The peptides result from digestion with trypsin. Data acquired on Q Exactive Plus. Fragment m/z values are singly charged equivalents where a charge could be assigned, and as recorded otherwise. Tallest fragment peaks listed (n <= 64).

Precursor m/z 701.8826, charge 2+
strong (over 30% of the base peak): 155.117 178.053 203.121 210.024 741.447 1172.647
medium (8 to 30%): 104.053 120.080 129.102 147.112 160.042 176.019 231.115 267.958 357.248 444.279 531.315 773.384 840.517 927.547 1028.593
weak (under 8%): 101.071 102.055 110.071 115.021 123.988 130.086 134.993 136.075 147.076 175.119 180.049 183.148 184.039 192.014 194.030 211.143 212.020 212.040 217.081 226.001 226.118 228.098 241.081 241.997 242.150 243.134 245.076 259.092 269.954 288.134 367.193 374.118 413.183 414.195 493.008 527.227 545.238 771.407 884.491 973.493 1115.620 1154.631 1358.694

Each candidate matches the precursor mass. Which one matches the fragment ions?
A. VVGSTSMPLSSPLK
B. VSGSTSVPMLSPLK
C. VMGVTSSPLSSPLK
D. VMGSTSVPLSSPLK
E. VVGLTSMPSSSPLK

D (VMGSTSVPLSSPLK).

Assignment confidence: confident
Peak identities: M immonium = 104.053, y1-H2O = 129.102, y1-NH3 = 130.086, y1 = 147.112, internal PL-CO = 183.148, a2 = 203.121, internal PL = 211.143, b2 = 231.115, b3 = 288.134, y3 = 357.248, y4 = 444.279, y5 = 531.315, b6-H2O = 545.238, y7 = 741.447, y8 = 840.517, y9 = 927.547, y10 = 1028.593, y11 = 1115.620, y12-H2O = 1154.631, y12 = 1172.647